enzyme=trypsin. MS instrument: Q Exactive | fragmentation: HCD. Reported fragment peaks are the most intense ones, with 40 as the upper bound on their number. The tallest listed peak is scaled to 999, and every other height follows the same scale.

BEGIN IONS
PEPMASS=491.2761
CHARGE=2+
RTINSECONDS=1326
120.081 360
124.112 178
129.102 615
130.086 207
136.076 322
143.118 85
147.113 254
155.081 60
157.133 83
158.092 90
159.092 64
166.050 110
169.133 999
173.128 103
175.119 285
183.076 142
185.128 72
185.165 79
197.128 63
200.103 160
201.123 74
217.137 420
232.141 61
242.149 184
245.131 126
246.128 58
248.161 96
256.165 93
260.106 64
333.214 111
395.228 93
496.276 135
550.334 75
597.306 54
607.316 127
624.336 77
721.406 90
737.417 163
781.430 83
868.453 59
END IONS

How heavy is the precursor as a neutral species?
Applying (m/z − 1.00728) × 2 yields 980.538 Da.

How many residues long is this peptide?
Peptide length = 8 residues.

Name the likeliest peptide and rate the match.
LMIQYSVK
Confidence: confident

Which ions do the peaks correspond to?
129.102 → y1-18
217.137 → a2
136.076 → imm(Y)
147.113 → y1
130.086 → y1-17
737.417 → y6
496.276 → y4
245.131 → b2
333.214 → y3
624.336 → y5
868.453 → y7

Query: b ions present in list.
b2.

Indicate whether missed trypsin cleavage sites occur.
Count: 0.

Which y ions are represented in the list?
y1, y3, y4, y5, y6 and y7.

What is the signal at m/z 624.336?
m/z 624.336 corresponds to y5, i.e. the last 5 residues (QYSVK), charge 1+.